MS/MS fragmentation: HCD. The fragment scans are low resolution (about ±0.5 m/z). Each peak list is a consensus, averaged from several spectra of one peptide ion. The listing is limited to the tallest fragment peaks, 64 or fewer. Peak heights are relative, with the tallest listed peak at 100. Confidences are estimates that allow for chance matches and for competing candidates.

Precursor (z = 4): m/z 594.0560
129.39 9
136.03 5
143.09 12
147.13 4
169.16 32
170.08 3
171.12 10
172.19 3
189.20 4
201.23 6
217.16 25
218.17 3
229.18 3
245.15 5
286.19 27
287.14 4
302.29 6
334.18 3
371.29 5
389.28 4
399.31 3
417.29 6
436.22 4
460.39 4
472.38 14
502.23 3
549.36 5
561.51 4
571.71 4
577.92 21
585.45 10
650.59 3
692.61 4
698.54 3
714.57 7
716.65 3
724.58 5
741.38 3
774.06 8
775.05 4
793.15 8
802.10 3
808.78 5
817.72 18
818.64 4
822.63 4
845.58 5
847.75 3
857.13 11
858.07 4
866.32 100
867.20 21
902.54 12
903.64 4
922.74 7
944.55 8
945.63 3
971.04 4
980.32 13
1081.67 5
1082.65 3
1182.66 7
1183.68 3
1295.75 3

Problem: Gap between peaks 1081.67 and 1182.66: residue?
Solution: Here the gap is 100.99, a match for threonine (T) with its residue mass of 101.05.

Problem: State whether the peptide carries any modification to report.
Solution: No, there is none to report.

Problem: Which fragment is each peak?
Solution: 147.13 [y(1) +K], 389.28 [y(4) +GGK], 460.39 [y(5) +A], 561.51 [y(6) +T], 724.58 [y(7) +Y], 944.55 [y(9) +GY], 1081.67 [y(10) +H], 1182.66 [y(11) +T], 1295.75 [y(12) +L], 774.06 [y(15)^2+ +GGH], 817.72 [y(16)^2+ +S], 866.32 [y(17)^2+ +P], 577.92 [y(17)^3+], 922.74 [y(18)^2+ +L], 980.32 [y(19)^2+ +D], 245.15 [b(2) +IM], 302.29 [b(3) +G], 857.13 [y(17)-H2O^2+], 217.16 [a(2)], 136.03 [Y immonium], 945.63 [y(9) 13C], 1082.65 [y(10) 13C], 1183.68 [y(11) 13C]

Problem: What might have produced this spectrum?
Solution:
1. IMGLDLPSGGHLTHGYYTAGGKK (prob. 99%)

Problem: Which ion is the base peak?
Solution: The ion y(17)^2+ accounts for m/z 866.32: the last 17 residues (PSGGHLTHGYYTAGGKK), charge 2+.

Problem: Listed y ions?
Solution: y1, y4, y5, y6, y7, y9, y10, y11, y12, y15, y16, y17, y18 and y19.

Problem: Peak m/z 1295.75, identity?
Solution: It is y(12) at m/z 1295.75: the last 12 residues (LTHGYYTAGGKK), charge 1+.

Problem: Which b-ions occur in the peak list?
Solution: b2 and b3.